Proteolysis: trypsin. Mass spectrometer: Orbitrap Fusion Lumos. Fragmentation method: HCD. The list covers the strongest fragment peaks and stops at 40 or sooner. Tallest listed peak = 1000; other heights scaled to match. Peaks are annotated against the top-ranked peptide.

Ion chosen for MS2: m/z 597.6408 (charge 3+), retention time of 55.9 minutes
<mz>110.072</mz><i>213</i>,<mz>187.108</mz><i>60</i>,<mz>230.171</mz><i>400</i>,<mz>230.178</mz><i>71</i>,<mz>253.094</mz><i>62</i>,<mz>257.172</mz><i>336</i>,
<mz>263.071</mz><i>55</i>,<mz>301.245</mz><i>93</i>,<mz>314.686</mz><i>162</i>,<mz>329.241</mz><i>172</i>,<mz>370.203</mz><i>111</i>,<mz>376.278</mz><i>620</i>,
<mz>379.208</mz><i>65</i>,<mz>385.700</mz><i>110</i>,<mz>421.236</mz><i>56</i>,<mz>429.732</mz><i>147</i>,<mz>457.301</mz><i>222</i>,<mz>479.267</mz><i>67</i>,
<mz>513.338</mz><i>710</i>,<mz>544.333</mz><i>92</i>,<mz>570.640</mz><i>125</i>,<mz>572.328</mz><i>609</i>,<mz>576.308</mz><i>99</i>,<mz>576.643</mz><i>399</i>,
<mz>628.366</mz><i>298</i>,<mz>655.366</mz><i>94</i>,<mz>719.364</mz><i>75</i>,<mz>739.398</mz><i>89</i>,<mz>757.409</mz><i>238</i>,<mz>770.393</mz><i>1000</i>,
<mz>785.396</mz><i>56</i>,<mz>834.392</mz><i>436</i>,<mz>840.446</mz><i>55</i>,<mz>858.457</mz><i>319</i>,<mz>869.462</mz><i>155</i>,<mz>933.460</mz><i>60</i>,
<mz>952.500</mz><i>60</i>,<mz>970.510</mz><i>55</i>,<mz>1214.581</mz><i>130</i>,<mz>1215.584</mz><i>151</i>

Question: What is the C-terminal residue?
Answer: K, lysine.

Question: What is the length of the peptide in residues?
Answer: 11 residues.

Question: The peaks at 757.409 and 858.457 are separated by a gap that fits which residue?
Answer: The spacing comes out at 101.048. That corresponds to threonine (T), residue mass 101.048.

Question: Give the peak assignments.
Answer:
110.07 → immonium H
230.17 → intact tag
253.09 → int. DH
257.17 → y2++
263.07 → int. DM[Oxidation]
301.25 → a1
314.69 → y3++
329.24 → b1
370.20 → y4-H2O++
376.28 → y1
379.21 → y4++
429.73 → y5++
457.30 → b2
479.27 → y6++
513.34 → y2
544.33 → a3
572.33 → b3
576.31 → p-CH4SO+++
628.37 → y3
655.37 → b4-CH4SO
719.36 → b4
739.40 → y4-H2O
757.41 → y4
770.39 → b5-CH4SO
834.39 → b5
840.45 → y5-H2O
858.46 → y5
869.46 → b6-CH4SO
933.46 → b6
970.51 → b7-CH4SO
1214.58 → b9-CH4SO
1215.58 → b9-CH4SO 13C

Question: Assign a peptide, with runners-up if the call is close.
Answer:
  [TMT6plex]-VQDM[Oxidation]DVTEDHK[TMT6plex] 0.99

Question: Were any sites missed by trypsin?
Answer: No missed sites.

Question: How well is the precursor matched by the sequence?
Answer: Calculated m/z 597.6380 implies an error of +4.7 ppm.

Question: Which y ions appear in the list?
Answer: y1, y2, y3, y4, y5 and y6.

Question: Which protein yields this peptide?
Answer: Acyl-CoA dehydrogenase domain protein (Dhaf_4530, B8FWN3), residues 508 to 518.